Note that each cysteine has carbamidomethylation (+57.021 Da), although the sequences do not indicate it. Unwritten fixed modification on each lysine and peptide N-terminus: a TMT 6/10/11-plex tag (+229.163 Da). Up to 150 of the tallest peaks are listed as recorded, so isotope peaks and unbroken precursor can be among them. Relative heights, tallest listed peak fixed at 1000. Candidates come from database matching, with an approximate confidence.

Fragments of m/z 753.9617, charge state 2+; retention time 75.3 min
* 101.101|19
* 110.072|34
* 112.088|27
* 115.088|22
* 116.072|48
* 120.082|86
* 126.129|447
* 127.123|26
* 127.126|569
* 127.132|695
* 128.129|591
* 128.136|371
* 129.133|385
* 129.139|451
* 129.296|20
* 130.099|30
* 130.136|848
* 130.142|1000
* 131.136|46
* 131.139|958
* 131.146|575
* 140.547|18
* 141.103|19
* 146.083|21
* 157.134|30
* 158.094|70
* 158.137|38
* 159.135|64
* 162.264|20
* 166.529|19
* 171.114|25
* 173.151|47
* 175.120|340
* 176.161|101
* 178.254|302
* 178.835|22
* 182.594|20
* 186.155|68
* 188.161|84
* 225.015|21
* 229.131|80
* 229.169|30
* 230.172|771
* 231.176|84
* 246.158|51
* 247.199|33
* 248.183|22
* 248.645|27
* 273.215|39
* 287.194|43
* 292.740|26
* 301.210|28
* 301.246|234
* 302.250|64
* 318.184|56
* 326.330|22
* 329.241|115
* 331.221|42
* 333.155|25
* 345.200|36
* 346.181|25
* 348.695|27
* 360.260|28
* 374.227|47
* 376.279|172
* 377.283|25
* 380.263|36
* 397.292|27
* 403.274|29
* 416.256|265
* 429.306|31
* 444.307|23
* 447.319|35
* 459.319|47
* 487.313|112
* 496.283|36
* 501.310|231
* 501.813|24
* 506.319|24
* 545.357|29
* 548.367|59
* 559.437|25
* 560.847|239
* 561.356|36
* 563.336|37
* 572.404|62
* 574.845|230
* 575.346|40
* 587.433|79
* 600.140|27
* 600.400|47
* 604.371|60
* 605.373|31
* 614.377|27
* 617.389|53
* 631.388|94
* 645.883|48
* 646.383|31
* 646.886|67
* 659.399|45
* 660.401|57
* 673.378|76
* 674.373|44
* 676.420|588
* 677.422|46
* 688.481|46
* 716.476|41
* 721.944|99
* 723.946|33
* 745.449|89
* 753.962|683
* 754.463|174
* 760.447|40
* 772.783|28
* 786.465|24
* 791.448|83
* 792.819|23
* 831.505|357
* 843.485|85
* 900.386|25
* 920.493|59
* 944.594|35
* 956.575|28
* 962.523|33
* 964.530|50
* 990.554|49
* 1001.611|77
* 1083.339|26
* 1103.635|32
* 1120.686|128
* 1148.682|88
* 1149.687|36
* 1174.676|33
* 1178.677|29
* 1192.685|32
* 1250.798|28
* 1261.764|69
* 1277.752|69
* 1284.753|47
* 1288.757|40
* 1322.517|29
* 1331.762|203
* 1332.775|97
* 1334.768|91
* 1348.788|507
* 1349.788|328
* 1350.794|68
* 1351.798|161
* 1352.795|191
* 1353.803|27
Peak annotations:
175.120 → y1
246.158 → y2
563.336 → y5
676.420 → y6
791.448 → y7
920.493 → y8
587.433 → b1
716.476 → b2
831.505 → b3
944.594 → b4
1001.611 → b5
501.310 → b5²⁺
1148.682 → b6
574.845 → b6²⁺
1261.764 → b7
631.388 → b7²⁺
158.094 → y1-NH3
229.131 → y2-NH3
659.399 → y6-NH3
559.437 → a1
688.481 → a2
1120.686 → a6
745.449 → p-NH3²⁺
753.962 → p²⁺
318.184 → internal-IGF
112.088 → immonium R-NH3
120.082 → immonium F
230.172 → intact tag
126.129 → tag reporter
127.123 → tag reporter
127.126 → tag reporter
127.132 → tag reporter
128.129 → tag reporter
128.136 → tag reporter
129.133 → tag reporter
129.139 → tag reporter
130.136 → tag reporter
130.142 → tag reporter
131.136 → tag reporter
131.139 → tag reporter
131.146 → tag reporter
231.176 → intact tag+i
501.813 → b5²⁺+i
575.346 → b6²⁺+i
677.422 → y6+i
754.463 → p²⁺+i
1149.687 → b6+i
Best candidate: KEDIGFIAR
ID confidence: 0.99
Modifications: only the fixed ones | Calculated monoisotopic mass: 1505.8972 Da | Protein: PAS modulated sigma54 specific transcriptional regulator, Fis family (Dhaf_2866, B8FXH0) | Position in protein: 572-580 | Organism: Desulfitobacterium hafniense | Stretches of unproven order: none

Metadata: Biological source: Desulfitobacterium hafniense DCB-2. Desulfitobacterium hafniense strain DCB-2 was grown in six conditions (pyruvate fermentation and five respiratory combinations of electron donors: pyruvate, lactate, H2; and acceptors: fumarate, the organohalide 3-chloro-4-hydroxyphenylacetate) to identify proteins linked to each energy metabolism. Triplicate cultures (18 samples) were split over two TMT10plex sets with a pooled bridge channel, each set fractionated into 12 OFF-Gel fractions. Protease for the digest: trypsin. Instrument: Orbitrap Fusion Lumos, HCD.